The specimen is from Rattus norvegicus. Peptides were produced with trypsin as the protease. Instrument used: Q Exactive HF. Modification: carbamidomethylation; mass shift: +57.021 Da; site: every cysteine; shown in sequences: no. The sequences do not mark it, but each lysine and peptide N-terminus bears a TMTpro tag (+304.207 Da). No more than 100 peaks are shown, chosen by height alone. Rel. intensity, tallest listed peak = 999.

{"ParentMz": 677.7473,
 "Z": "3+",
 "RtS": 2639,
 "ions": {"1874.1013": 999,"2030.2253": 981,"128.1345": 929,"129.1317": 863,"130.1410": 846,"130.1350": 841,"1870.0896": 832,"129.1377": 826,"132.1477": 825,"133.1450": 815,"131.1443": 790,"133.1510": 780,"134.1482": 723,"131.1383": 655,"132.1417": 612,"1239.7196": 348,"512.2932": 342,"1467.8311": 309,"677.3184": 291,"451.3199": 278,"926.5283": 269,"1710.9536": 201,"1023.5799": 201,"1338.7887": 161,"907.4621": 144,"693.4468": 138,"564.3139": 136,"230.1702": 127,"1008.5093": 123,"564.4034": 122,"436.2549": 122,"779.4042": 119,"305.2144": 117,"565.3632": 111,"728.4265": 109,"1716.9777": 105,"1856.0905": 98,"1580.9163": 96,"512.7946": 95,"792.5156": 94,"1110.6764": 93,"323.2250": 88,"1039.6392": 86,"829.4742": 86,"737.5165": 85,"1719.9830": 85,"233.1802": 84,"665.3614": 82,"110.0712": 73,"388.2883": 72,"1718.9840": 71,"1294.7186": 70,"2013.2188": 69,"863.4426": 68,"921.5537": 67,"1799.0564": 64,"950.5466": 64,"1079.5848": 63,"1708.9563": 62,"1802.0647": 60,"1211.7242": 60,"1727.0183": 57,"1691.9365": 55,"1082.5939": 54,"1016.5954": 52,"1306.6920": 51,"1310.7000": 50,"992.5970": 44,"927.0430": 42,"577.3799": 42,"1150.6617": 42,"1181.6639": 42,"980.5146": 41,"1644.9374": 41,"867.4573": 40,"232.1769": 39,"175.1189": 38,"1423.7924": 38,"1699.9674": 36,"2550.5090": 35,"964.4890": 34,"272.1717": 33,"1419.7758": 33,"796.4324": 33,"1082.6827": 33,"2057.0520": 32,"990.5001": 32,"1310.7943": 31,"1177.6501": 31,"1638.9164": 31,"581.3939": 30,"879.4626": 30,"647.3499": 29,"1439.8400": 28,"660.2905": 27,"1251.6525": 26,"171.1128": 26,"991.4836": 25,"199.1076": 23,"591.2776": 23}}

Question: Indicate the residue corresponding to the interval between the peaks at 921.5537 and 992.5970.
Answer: They sit 71.0433 apart, and that matches alanine (A) (residue mass 71.0371).

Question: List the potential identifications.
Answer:
  KGSGTAEVELK | almost certain, 99%

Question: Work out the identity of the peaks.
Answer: 128.1345 reporter ion; 129.1317 reporter ion; 130.1410 reporter ion; 130.1350 reporter ion; 129.1377 reporter ion; 132.1477 reporter ion; 133.1450 reporter ion; 131.1443 reporter ion; 133.1510 reporter ion; 134.1482 reporter ion; 131.1383 reporter ion; 132.1417 reporter ion; 1239.7196 b7; 1467.8311 b9; 451.3199 y1; 1338.7887 b8; 693.4468 y3; 564.4034 y2; 305.2144 whole tag; 1580.9163 b10; 792.5156 y4; 1110.6764 b6; 1039.6392 b5; 737.5165 b1; 1294.7186 y10; 921.5537 y5; 1211.7242 a7; 992.5970 y6; 1150.6617 y8; 1082.6827 a6; 1310.7943 a8; 1439.8400 a9

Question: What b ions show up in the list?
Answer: b1, b5, b6, b7, b8, b9 and b10.